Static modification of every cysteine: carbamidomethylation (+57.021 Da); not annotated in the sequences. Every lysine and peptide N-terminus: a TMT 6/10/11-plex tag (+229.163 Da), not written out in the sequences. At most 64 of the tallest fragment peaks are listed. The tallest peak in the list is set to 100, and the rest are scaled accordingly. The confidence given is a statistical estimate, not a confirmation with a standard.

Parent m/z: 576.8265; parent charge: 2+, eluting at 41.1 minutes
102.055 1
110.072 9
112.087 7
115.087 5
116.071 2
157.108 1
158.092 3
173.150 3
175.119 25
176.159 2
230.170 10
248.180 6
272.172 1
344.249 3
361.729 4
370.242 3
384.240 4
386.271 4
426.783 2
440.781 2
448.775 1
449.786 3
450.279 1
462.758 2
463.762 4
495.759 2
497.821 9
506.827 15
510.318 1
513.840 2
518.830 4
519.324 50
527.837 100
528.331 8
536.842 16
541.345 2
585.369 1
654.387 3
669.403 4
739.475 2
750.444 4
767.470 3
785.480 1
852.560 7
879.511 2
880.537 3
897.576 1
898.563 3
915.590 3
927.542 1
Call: RQAS(+79.97)LIR 0.99
PTMs: phosphorylation on S4
Bonds covered: 3 of 6
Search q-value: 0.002
Species: Mus musculus
Precursor neutral mass: 1151.638 Da
Order not shown by the fragments: Q2-A3, S4-I6
Annotation:
mz,ion
175.12,y1+
386.27,b1+
585.37,b3+
157.11,y1-H2O+
158.09,y1-NH3+
541.35,y5-H3PO4+
669.40,y6-H3PO4+
654.39,b4-H3PO4+
767.47,b5-H3PO4+
384.24,b5-H3PO4++
440.78,b6-H3PO4++
527.84,precursor-H3PO4++
112.09,imm R-NH3
230.17,intact tag

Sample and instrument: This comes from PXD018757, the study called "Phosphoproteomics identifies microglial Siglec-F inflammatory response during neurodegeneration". The sample comes from Mus musculus. Recorded for this sample: method: TMT labelled, phosphopeptide enrichment, LC-MS/MS. The protease here was trypsin. Ion dissociation was performed by HCD.